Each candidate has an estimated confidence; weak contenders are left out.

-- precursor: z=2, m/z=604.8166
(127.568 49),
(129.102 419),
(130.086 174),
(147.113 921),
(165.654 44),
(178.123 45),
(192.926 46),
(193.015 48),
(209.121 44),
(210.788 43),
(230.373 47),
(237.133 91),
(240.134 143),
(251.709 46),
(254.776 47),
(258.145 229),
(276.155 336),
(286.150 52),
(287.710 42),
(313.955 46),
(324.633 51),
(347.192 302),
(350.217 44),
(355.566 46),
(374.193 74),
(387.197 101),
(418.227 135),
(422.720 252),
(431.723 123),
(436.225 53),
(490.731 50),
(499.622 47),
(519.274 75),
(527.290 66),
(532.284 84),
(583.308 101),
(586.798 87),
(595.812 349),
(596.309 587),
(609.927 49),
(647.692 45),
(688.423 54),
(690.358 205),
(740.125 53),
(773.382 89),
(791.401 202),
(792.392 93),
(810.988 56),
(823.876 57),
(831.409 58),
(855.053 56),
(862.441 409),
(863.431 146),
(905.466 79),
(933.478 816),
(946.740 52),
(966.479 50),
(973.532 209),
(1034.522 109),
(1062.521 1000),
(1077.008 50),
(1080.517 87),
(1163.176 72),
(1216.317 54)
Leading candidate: REQLYTAAEK - toss-up, 50%; else REQIYTAAEK - toss-up, 50%
I/L variants: identical fragment masses.
Fragment annotation (first sequence):
(127.568 49) <none>,
(129.102 419) <y1-H2O>,
(130.086 174) <y1-NH3>,
(147.113 921) <y1>,
(165.654 44) <none>,
(178.123 45) <none>,
(192.926 46) <none>,
(193.015 48) <none>,
(209.121 44) <none>,
(210.788 43) <none>,
(230.373 47) <none>,
(237.133 91) <none>,
(240.134 143) <none>,
(251.709 46) <none>,
(254.776 47) <none>,
(258.145 229) <y2-H2O>,
(276.155 336) <y2>,
(286.150 52) <b2>,
(287.710 42) <none>,
(313.955 46) <none>,
(324.633 51) <none>,
(347.192 302) <y3>,
(350.217 44) <none>,
(355.566 46) <none>,
(374.193 74) <none>,
(387.197 101) <b6-H2O++>,
(418.227 135) <y4>,
(422.720 252) <b7-H2O++>,
(431.723 123) <b7++>,
(436.225 53) <none>,
(490.731 50) <none>,
(499.622 47) <none>,
(519.274 75) <y5>,
(527.290 66) <b4>,
(532.284 84) <none>,
(583.308 101) <none>,
(586.798 87) <none>,
(595.812 349) <precursor-H2O++>,
(596.309 587) <precursor-NH3++>,
(609.927 49) <none>,
(647.692 45) <none>,
(688.423 54) <none>,
(690.358 205) <b5>,
(740.125 53) <none>,
(773.382 89) <none>,
(791.401 202) <b6>,
(792.392 93) <none>,
(810.988 56) <none>,
(823.876 57) <none>,
(831.409 58) <none>,
(855.053 56) <none>,
(862.441 409) <b7>,
(863.431 146) <none>,
(905.466 79) <y8-H2O>,
(933.478 816) <b8>,
(946.740 52) <none>,
(966.479 50) <none>,
(973.532 209) <none>,
(1034.522 109) <y9-H2O>,
(1062.521 1000) <b9>,
(1077.008 50) <none>,
(1080.517 87) <none>,
(1163.176 72) <none>,
(1216.317 54) <none>

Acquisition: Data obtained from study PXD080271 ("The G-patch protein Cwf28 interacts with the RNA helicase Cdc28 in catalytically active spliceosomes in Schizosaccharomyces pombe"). Taxon: Schizosaccharomyces pombe. The sample: strain: h- cwf28-TAP::KanMX4; genotype: Cwf28 C-terminally TAP-tagged; material: tandem affinity purification eluate from cells; treatment: bait: Cwf28-TAP; medium: YE + 5S, 32 °C; extract: tandem affinity purification, tryptic digest. Proteolytic enzyme: trypsin. Setup: LTQ Orbitrap Elite, HCD.